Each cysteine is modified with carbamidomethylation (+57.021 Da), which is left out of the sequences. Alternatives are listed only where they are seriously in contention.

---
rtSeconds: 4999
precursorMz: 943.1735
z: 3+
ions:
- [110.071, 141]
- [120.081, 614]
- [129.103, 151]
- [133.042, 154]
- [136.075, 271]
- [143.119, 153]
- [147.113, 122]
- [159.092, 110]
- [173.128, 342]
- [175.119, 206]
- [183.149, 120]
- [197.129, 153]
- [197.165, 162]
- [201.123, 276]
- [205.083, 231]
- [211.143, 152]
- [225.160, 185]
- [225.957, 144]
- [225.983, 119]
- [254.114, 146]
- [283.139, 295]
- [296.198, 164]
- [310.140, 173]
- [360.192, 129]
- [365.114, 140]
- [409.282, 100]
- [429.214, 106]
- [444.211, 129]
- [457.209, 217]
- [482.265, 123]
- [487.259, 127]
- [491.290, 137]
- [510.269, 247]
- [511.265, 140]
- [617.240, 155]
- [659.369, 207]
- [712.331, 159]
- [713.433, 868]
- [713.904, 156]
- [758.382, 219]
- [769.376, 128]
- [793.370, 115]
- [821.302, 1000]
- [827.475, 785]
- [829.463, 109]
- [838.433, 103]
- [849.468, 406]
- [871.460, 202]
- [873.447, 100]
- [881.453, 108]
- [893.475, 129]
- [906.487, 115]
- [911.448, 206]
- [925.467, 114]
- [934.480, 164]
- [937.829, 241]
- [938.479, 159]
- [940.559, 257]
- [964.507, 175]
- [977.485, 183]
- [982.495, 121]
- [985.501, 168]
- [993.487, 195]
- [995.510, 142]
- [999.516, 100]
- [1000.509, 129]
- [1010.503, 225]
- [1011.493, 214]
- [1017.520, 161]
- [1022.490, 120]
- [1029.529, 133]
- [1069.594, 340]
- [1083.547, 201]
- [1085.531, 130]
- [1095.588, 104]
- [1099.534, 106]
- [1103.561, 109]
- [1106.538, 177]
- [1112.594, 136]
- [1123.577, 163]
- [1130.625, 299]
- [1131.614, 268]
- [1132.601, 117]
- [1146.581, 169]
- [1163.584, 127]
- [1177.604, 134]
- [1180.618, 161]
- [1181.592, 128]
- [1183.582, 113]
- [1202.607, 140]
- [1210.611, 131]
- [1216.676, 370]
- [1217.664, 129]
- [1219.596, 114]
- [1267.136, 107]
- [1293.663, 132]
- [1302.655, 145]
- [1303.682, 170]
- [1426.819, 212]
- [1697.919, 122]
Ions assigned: 175.119 (y1), 713.433 (y7), 827.475 (y8), 940.559 (y9), 1069.594 (y10), 1216.676 (y11), 1426.819 (y13), 713.904 (y13^2+), 1697.919 (y16), 849.468 (y16^2+), 491.290 (b4), 1017.520 (b9), 1130.625 (b10), 360.192 (b3-H2O), 999.516 (b9-H2O), 1000.509 (b9-NH3), 1112.594 (b10-H2O), 444.211 (int(LSQD)), 482.265 (int(PSSPL)), 487.259 (int(PLFE)), 120.081 (imm F), 136.075 (imm Y)
Best match: YTILSQDPVLPSSPLFEINPVTGAIR
Probability correct: 90%
Modified residues: none
Chemical formula: C130H207N31O39
Precursor error: -6.4 ppm
Share of listed intensity explained: 32%
Bonds covered: 10 of 25
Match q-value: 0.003
Observed mass: 2826.499 Da

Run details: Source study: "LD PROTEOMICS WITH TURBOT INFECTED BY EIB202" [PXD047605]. The sample originates from Scophthalmus maximus. enzyme=trypsin. MS2 spectra: HCD, acquired on Q Exactive HF.